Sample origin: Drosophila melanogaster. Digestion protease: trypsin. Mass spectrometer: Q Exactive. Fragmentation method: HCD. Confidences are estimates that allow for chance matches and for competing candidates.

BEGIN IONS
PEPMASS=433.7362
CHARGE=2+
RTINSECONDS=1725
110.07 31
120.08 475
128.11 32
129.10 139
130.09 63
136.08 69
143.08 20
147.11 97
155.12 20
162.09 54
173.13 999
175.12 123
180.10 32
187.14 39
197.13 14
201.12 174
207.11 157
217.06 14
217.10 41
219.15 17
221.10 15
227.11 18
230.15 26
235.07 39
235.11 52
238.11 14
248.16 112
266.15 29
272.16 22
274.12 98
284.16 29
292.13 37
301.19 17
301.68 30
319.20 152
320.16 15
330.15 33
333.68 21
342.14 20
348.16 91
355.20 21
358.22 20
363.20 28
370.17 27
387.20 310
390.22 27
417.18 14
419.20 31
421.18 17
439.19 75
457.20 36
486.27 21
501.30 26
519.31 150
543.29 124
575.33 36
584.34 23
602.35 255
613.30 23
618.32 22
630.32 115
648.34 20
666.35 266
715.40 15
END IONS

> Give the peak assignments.
y1-H2O 129.10, y1-NH3 130.09, y1 147.11, a2 173.13, b2 201.12, internal-M(ox)S-H2O 217.06, y2-H2O 230.15, internal-M(ox)S 235.07, y2 248.16, internal-SIA 272.16, b3-CH4SO 284.16, y3-H2O 301.19, y6-CH4SO²⁺ 301.68, y3 319.20, a3 320.16, b3-H2O 330.15, y6²⁺ 333.68, b3 348.16, y7-CH4SO²⁺ 358.22, y7²⁺ 390.22, b4-H2O 417.18, internal-M(ox)SIA 419.20, y5-H2O 501.30, y5 519.31, y6-CH4SO 602.35, y6-H2O 648.34, y6 666.35

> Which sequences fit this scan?
SLM(ox)SIATK - very strong, 99%

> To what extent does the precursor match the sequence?
A theoretical m/z of 433.7362 puts the error at -0.1 ppm.

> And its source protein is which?
Protein piwi (piwi, Q9VKM1), residues 578 to 585.

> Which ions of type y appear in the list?
y1, y2, y3, y5, y6 and y7.

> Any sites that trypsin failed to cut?
Missed sites: 0.